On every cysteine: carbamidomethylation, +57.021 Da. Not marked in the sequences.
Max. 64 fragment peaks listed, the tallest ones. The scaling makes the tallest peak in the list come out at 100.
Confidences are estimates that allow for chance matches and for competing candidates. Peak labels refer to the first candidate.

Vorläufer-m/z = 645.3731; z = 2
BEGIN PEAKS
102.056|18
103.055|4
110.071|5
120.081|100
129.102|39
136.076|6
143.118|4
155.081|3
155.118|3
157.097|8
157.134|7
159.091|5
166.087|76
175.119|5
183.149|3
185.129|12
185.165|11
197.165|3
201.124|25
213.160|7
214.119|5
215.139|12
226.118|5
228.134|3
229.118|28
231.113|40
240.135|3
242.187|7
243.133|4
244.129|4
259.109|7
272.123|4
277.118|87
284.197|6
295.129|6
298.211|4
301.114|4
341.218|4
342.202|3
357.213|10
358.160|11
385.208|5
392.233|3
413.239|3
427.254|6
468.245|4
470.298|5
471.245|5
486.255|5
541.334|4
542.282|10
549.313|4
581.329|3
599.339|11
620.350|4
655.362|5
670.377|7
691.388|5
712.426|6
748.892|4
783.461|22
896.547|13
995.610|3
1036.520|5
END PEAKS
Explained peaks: y1 +F 166.087, y2 +E 295.129, b2 +IK 242.187, b3 +D 357.213, b4 +L 470.298, b5 +E 599.339, b6 +I 712.426, b7 +A 783.461, b7 2+ 392.233, b8 +L 896.547, b9 +V 995.610, y2-H2O 277.118, b5-H2O 581.329, IA-CO internal 157.134, IA internal 185.129, LV-CO internal 185.165, DL-CO internal 201.124, LV internal 213.160, LE-CO internal 215.139, DL internal 229.118, LE internal 243.133, KD internal 244.129, ALV internal 284.197, IAL internal 298.211, LVE internal 342.202, DLE internal 358.160, ALVE internal 413.239, LEIA internal 427.254, DLEI internal 471.245, KDLE internal 486.255, immonium E 102.056, immonium F 120.081
Potential peptides:
- IKDLEIALVEF (99%)
Share of listed intensity explained: 70% | Bond coverage: 9 of 10 | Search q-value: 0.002 | Stretches of unproven order: I1-K2

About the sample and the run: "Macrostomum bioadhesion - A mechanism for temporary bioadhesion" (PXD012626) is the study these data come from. Taxonomy: Macrostomum lignano. Sample details: strain: DV1. The protein sample was treated with trypsin for digestion. Instrument and fragmentation method: Q Exactive, HCD.